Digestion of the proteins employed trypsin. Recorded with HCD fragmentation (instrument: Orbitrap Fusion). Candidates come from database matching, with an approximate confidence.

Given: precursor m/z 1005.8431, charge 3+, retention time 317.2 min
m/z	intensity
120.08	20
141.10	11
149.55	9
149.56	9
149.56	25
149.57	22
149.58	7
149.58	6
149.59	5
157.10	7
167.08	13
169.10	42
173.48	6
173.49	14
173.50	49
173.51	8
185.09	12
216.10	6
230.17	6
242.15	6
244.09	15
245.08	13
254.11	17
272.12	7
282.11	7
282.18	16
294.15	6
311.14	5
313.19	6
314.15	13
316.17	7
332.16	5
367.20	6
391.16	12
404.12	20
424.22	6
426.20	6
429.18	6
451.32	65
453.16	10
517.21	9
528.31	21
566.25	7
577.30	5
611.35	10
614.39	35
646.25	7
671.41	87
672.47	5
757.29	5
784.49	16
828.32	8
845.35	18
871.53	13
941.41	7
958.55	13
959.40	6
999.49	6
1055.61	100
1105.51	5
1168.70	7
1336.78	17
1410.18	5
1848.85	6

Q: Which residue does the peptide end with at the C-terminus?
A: K, lysine.

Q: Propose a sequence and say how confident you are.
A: NEC(+57.02)LEAGALFQDPSFPALPSSLGYK(+304.21)
Certainty: 99%

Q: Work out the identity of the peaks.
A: 451.32 y1+; 614.39 y2+; 671.41 y3+; 784.49 y4+; 871.53 y5+; 958.55 y6+; 1055.61 y7+; 528.31 y7++; 1168.70 y8+; 1336.78 y10+; 244.09 b2+; 404.12 b3+; 517.21 b4+; 646.25 b5+; 845.35 b8+; 1105.51 b10+; 757.29 b7-NH3+; 828.32 b8-NH3+; 941.41 b9-NH3+; 216.10 a2+; 141.10 PA-CO internal; 157.10 PS-CO internal; 167.08 PS-H2O internal; 169.10 PA internal; 185.09 PS internal; 242.15 GAL internal; 254.11 PSS-H2O internal; 272.12 PSS internal; 282.18 PAL internal; 313.19 AGAL internal; 314.15 PSF-H2O internal; 316.17 FPA internal; 332.16 PSF internal; 391.16 FQD internal; 120.08 imm(F)

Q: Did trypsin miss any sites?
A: None.